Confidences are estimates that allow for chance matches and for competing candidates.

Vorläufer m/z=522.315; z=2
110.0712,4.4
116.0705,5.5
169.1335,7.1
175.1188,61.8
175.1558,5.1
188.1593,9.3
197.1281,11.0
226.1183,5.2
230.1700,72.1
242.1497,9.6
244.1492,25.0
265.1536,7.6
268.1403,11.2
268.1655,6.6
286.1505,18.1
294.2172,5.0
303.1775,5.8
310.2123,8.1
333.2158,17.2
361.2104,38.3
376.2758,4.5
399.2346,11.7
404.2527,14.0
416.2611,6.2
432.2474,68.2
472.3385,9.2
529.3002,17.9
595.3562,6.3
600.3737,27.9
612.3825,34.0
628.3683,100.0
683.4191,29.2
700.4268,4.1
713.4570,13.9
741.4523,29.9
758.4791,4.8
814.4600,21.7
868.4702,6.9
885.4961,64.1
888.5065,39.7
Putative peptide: [TMT6plex]-MAPVIQR
Posterior probability: 0.99
Modified residues: a TMT 6/10/11-plex tag on the N-terminus
Elemental formula: C43[13C]4H83N12[15N]O11S
Matched intensity: 72%
Cleavages seen: 6 of 6
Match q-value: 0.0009
Stretches of unproven order: none
Fragment matches: int(PV-CO) (169.13), y1 (175.12), int(PV) (197.13), cleaved tag (230.17), int(IQ) (242.15), int(APV) (268.17), y2-NH3 (286.15), y2 (303.18), int(PVI) (310.21), a1 (333.22), b1 (361.21), y3-NH3 (399.23), a2 (404.25), y3 (416.26), b2 (432.25), b3 (529.30), y5-NH3 (595.36), a4 (600.37), y5 (612.38), b4 (628.37), y6 (683.42), a5 (713.46), b5 (741.45)

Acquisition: Protein cleavage by trypsin. Spectra from Orbitrap Fusion Lumos.